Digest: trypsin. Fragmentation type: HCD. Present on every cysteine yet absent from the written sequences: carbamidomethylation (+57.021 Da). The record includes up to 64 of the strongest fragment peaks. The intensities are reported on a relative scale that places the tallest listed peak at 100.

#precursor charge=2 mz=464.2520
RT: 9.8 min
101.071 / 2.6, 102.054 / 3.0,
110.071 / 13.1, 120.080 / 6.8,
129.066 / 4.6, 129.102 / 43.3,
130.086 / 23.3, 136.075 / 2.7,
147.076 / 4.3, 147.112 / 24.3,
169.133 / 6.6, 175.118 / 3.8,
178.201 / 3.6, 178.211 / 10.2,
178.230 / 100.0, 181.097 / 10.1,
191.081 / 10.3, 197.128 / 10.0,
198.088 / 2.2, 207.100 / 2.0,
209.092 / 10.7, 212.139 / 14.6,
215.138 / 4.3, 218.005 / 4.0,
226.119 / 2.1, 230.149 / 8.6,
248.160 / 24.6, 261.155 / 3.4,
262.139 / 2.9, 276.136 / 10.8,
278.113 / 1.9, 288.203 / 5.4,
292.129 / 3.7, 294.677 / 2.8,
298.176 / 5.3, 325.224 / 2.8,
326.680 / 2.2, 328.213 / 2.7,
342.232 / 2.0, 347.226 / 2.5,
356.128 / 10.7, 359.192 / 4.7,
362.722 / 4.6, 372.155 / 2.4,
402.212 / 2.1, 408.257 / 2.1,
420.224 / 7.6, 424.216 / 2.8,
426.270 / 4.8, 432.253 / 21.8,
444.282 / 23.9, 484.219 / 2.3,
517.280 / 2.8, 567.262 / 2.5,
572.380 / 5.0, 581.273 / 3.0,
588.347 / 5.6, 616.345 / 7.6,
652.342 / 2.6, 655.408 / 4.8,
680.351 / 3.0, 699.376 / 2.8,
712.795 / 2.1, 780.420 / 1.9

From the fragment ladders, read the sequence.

The precursor has m/z 464.2520 and charge 2+, which gives a neutral mass of 926.489 Da.

y ladder from the C-terminus, baseline water + proton = 19.018:
y1 147.112: +128.094 = K
y2 248.160: +101.048 = T
y3 347.226: +99.066 = V
y4 444.282: +97.056 = P
y5 572.380: +128.098 = K
From the last y ion up to MH+: 355.12 = an unassigned stretch

For the b series, read from the N-terminus and start from a proton (1.007):
b2 209.092: +208.085 = possibly A + H
b3 356.128: +147.036 = M(+15.99)
b4 484.219: +128.091 = K
b5 581.273: +97.054 = P
b6 680.351: +99.078 = V
Remainder from the last b ion to MH+ minus water: 229.14 = possibly K + T

These steps get as far as [gap 208.085]M[+15.9949]KPVTK, leaving the gaps open.

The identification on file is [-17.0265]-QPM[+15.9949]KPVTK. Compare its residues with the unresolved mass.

208.085: [-17.0265]-QP, 208.085 by calculation
The peptide's calculated mass is 926.490 Da.

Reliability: secure, 99%
Annotated peaks: 147.112 y1, 248.160 y2, 347.226 y3, 444.282 y4, 572.380 y5, 209.092 b2, 356.128 b3, 484.219 b4, 581.273 b5, 680.351 b6, 129.102 y1-H2O, 130.086 y1-NH3, 230.149 y2-H2O, 426.270 y4-H2O, 655.408 y6-CH4SO, 191.081 b2-H2O, 292.129 b3-CH4SO, 420.224 b4-CH4SO, 517.280 b5-CH4SO, 616.345 b6-CH4SO, 181.097 a2, 432.253 precursor-CH4SO++, 298.176 internal PVT, 325.224 internal KPV, 101.071 immonium Q